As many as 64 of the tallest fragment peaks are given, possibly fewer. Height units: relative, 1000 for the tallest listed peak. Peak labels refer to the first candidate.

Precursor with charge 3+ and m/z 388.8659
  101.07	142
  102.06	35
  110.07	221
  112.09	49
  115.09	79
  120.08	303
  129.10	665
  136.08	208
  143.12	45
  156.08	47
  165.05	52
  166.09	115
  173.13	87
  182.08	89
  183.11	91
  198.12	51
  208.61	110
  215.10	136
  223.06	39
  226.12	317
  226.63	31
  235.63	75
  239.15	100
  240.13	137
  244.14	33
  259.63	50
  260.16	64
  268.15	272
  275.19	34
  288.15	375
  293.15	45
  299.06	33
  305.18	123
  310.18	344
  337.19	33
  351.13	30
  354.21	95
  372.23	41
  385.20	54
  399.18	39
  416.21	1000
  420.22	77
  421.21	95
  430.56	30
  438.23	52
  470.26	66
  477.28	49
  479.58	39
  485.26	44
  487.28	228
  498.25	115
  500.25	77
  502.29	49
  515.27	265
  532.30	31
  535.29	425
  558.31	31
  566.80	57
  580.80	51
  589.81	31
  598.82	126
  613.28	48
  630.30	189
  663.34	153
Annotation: y1 +Y = 182.08; y2 +K = 310.18; y3 +Q = 438.23; y4 +P = 535.29; y4^2+ = 268.15; b2 +RM = 288.15; b3 +Q = 416.21; b3^2+ = 208.61; b4 +V = 515.27; b5 +D = 630.30; y2-NH3 = 293.15; y3-H2O = 420.22; y3-NH3 = 421.21; y4-NH3^2+ = 259.63; b3-NH3 = 399.18; b4-NH3 = 498.25; b5-NH3 = 613.28; a2 = 260.16; a4 = 487.28; internal-PQ-CO = 198.12; internal-VD = 215.10; internal-PQ = 226.12; internal-PQK = 354.21; imm(Q) = 101.07; imm(R-NH3) = 112.09; imm(Y) = 136.08
Suggested sequence: RMQVDPQKY
Match confidence: secure
Other candidates: none in contention
PTMs: none
Precursor error: +0.1 ppm
Share of listed intensity explained: 59%
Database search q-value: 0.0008
From protein: Solute carrier family 25 member 3 (SLC25A3, Q00325)
Position in protein: 92-100
Protein's organism: Homo sapiens
Precursor neutral mass: 1163.576 Da
Specificity: one end was not made by the enzyme

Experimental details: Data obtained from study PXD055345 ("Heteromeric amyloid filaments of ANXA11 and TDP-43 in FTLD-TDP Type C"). This one is from Homo sapiens. Experimental condition: material: prefrontal cortex, sarkosyl-insoluble filament extract; clinical group: FTLD-TDP type C; extract: sarkosyl-insoluble, chymotrypsin digest; fraction: 4. The protein sample was treated with chymotrypsin for digestion. Measured on Q Exactive Plus (HCD).